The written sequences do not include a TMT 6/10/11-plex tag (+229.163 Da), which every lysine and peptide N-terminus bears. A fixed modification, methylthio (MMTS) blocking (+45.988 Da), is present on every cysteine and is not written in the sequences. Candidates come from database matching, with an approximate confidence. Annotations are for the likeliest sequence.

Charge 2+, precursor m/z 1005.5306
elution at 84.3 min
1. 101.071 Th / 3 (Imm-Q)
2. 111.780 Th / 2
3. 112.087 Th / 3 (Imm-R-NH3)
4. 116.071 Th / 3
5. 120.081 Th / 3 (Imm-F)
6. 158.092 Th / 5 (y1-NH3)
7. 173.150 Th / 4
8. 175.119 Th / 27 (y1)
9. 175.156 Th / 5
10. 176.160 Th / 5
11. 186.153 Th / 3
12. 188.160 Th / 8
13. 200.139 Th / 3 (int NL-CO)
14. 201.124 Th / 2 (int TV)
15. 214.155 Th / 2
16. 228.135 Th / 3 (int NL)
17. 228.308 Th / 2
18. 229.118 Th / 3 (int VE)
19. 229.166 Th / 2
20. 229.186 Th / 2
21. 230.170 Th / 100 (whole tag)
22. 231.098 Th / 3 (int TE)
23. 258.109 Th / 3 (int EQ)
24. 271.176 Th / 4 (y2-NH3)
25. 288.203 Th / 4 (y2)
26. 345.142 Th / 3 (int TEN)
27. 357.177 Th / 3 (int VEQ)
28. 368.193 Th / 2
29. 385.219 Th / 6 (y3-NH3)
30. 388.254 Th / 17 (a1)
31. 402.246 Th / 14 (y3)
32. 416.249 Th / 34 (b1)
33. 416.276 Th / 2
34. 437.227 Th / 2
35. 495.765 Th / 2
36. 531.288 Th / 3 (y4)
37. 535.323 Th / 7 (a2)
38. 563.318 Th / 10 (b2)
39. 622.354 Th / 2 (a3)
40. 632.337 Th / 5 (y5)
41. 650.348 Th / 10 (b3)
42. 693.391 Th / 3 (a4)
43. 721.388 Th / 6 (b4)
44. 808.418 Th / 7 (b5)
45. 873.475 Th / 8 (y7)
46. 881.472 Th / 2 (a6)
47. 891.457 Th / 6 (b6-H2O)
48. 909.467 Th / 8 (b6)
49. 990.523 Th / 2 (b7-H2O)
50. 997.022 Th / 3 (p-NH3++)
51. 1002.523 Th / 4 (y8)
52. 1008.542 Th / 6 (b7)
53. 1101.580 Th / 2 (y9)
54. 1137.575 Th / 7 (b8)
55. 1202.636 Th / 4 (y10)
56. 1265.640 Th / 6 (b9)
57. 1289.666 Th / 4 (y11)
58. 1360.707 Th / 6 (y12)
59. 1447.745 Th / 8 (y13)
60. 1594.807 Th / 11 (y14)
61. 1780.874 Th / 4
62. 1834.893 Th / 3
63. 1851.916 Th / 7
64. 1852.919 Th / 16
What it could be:
#1 WFSASTVEQITENLR, probability 0.99
Chemical formula: C87[13C]4H141N22[15N]O28; Precursor mass error: +2.3 ppm; Intensity explained: 83%; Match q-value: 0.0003; Organism: Oryctolagus cuniculus; Measured neutral mass: 2009.047 Da; Residues the ladder does not order: none

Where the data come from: This one is from Oryctolagus cuniculus. Experimental condition: strain: New Zealand White; material: left ventricular myocardium; tmt channels: daunorubicin-treated and saline control, 3 animals each. enzyme=trypsin. Run on Q Exactive, fragmented with HCD.